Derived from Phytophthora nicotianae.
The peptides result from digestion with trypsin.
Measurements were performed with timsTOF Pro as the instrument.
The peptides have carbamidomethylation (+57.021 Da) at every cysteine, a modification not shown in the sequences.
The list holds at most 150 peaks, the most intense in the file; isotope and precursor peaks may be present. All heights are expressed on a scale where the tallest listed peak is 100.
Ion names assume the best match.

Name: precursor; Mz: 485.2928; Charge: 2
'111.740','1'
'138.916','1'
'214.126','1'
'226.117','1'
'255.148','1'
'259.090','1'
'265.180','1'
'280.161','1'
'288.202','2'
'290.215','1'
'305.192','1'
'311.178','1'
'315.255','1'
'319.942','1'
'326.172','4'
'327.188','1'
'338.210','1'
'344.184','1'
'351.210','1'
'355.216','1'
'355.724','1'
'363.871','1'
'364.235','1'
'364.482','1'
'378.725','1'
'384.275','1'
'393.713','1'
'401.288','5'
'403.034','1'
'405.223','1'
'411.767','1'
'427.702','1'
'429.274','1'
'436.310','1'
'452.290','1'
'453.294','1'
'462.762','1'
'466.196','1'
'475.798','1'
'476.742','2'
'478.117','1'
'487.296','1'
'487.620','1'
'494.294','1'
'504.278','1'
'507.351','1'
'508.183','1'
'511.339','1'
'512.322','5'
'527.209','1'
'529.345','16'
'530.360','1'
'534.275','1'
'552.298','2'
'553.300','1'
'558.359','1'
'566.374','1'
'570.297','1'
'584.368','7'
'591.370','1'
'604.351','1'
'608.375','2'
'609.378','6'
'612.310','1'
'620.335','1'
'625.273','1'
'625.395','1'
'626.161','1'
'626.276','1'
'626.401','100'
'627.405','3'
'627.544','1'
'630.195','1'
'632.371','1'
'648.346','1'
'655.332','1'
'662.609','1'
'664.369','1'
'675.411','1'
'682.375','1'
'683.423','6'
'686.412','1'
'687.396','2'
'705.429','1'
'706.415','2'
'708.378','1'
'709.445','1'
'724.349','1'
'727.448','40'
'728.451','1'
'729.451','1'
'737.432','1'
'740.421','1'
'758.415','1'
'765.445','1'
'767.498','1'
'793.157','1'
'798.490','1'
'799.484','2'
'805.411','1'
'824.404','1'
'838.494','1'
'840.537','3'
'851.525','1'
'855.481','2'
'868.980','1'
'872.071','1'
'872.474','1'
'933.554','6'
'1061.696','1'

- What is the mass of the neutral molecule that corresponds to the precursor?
  968.571 Da, which is the difference m/z − 1.00728 multiplied by 2.

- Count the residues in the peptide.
  Length: 8 residues.

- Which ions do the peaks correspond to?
  226.117 → int. PQ
265.180 → y4^2+
288.202 → y2
305.192 → y5-17^2+
326.172 → b3-18
344.184 → b3
355.216 → y6-18^2+
401.288 → y3
411.767 → y7-18^2+
452.290 → int. PQLI
453.294 → int. PQLI M+1
511.339 → y4-18
512.322 → y4-17
529.345 → y4
609.378 → y5-17
626.401 → y5
627.405 → y5 M+1
664.369 → b6-18
682.375 → b6
709.445 → y6-18
727.448 → y6
728.451 → y6 M+1
729.451 → y6 M+2
840.537 → y7

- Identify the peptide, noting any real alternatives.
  {"ELTPQLIR": "99%"}

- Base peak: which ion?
  The ion at m/z 626.401 is y5, corresponding to the last 5 residues (PQLIR), charge 1+.

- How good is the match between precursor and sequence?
  The expected m/z is 485.2900, making the error +5.7 ppm.